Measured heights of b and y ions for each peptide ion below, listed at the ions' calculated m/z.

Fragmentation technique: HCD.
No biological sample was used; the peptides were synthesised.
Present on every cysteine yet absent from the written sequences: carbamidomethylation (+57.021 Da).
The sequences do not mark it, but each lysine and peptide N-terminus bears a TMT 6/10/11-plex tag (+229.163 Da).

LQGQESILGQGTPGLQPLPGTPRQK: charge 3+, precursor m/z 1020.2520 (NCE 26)
[506.809, 67] <y7++>
[611.877, 67] <y9++>
[809.486, 100] <y13++>
[1012.610, 33] <y7>
[1222.747, 33] <y9>

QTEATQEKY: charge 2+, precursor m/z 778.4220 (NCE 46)
[358.229, 100] <b1>
[459.276, 33] <b2>
[539.339, 47] <y2>
[588.319, 92] <b3>
[659.356, 50] <b4>
[668.382, 18] <y3>
[760.404, 26] <b5>
[796.440, 12] <y4>
[888.462, 25] <b6>
[897.488, 18] <y5>
[968.525, 15] <y6>

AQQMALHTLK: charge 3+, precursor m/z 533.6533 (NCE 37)
[301.207, 6] <b1>
[364.237, 22] <y4++>
[376.276, 48] <y1>
[420.779, 2] <y5++>
[429.266, 14] <b2>
[489.360, 60] <y2>
[505.276, 11] <b7++>
[555.800, 9] <b8++>
[557.324, 62] <b3>
[590.407, 100] <y3>
[612.342, 2] <b9++>
[688.365, 49] <b4>
[727.466, 32] <y4>
[759.402, 98] <b5>
[840.550, 7] <y5>
[872.486, 63] <b6>
[911.588, 3] <y6>
[1042.628, 1] <y7>

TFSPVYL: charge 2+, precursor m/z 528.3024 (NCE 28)
[132.102, 6] <y1>
[295.165, 40] <y2>
[331.218, 2] <b1>
[478.286, 3] <b2>
[565.318, 19] <b3>
[761.440, 100] <b5>
[924.503, 12] <b6>

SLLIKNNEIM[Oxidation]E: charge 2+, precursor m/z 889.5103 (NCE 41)
[148.060, 2] <y1>
[295.096, 8] <y2>
[317.202, 69] <b1>
[408.180, 1] <y3>
[430.286, 82] <b2>
[507.360, 17] <b5++>
[543.370, 100] <b3>
[564.381, 17] <b6++>
[621.403, 44] <b7++>
[656.454, 40] <b4>
[685.924, 53] <b8++>
[742.466, 7] <b9++>
[1013.712, 2] <b5>
[1127.755, 2] <b6>
[1241.798, 2] <b7>

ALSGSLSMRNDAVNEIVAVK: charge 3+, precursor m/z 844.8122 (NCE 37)
[301.207, 13] <b1>
[376.276, 28] <y1>
[414.291, 7] <b2>
[475.344, 11] <y2>
[501.323, 4] <b3>
[546.381, 16] <y3>
[558.345, 1] <b4>
[566.821, 3] <b9++>
[623.842, 1] <b10++>
[645.450, 8] <y4>
[681.356, 20] <b11++>
[716.874, 3] <b12++>
[758.461, 4] <b6>
[766.409, 4] <b13++>
[823.430, 5] <b14++>
[845.493, 100] <b7>
[887.576, 2] <y6>
[887.951, 14] <b15++>
[944.493, 10] <b16++>
[976.534, 2] <b8>
[994.028, 5] <b17++>
[1001.619, 3] <y7>
[1016.557, 2] <y17++>
[1029.546, 6] <b18++>
[1060.073, 3] <y18++>
[1079.080, 2] <b19++>
[1116.615, 2] <y19++>
[1171.725, 3] <y9>
[1361.704, 2] <b11>

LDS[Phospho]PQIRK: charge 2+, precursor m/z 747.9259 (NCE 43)
[343.254, 35] <b1>
[376.276, 100] <y1>
[435.790, 31] <y5++>
[458.281, 93] <b2>
[532.377, 13] <y2>
[645.461, 6] <y3>
[870.572, 48] <y5>

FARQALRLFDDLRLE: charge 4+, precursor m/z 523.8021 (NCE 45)
[148.060, 11] <y1>
[261.145, 7] <y2>
[302.692, 17] <b3++>
[358.224, 14] <b7+++>
[366.721, 13] <b4++>
[377.239, 28] <b1>
[402.240, 23] <b5++>
[417.246, 8] <y3>
[448.276, 21] <b2>
[458.782, 17] <b6++>
[483.284, 21] <b10+++>
[521.626, 67] <b11+++>
[530.330, 100] <y4>
[604.377, 6] <b3>
[645.357, 31] <y5>
[680.883, 9] <y11++>
[760.384, 28] <y6>
[781.936, 5] <b11++>
[907.452, 9] <y7>

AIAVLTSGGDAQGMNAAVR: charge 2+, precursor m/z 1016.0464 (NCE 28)
[175.119, 30] <y1>
[301.207, 49] <b1>
[345.224, 7] <y3>
[414.291, 68] <b2>
[485.328, 100] <b3>
[530.305, 7] <y5>
[584.397, 99] <b4>
[697.481, 89] <b5>
[718.366, 16] <y7>
[798.529, 51] <b6>
[885.561, 18] <b7>
[917.462, 81] <y9>
[942.582, 14] <b8>
[1089.511, 9] <y11>
[1114.631, 52] <b10>
[1146.532, 42] <y12>
[1185.668, 7] <b11>
[1233.564, 43] <y13>
[1334.612, 69] <y14>
[1447.696, 69] <y15>
[1546.764, 28] <y16>
[1617.801, 27] <y17>
[1730.885, 10] <y18>

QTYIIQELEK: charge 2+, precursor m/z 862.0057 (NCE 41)
[358.229, 83] <b1>
[376.276, 49] <y1>
[459.276, 75] <b2>
[505.318, 25] <y2>
[618.402, 24] <y3>
[622.340, 100] <b3>
[735.424, 60] <b4>
[747.445, 17] <y4>
[848.508, 20] <b5>
[875.504, 12] <y5>
[976.567, 12] <b6>
[988.588, 12] <y6>
[1101.672, 4] <y7>
[1105.609, 10] <b7>
[1218.693, 2] <b8>
[1264.735, 2] <y8>

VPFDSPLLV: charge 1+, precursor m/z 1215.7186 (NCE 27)
[231.170, 1] <y2>
[329.239, 57] <b1>
[426.291, 2] <b2>
[441.307, 12] <y4>
[528.339, 3] <y5>
[573.360, 9] <b3>
[688.387, 100] <b4>
[775.419, 46] <b5>
[872.472, 2] <b6>
[887.487, 73] <y8>
[985.556, 19] <b7>
[1098.640, 36] <b8>

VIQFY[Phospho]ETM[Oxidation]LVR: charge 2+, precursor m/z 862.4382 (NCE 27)
[175.119, 63] <y1>
[274.187, 13] <y2>
[329.239, 100] <b1>
[387.271, 10] <y3>
[442.323, 75] <b2>
[534.307, 6] <y4>
[570.381, 28] <b3>
[635.354, 14] <y5>
[717.450, 10] <b4>
[960.479, 7] <b5>
[1007.427, 4] <y7>
[1089.522, 14] <b6>
[1154.495, 13] <y8>
[1190.570, 5] <b7>
[1282.554, 4] <y9>
[1337.605, 4] <b8>
[1395.638, 32] <y10>
[1450.689, 6] <b9>
[1549.757, 14] <b10>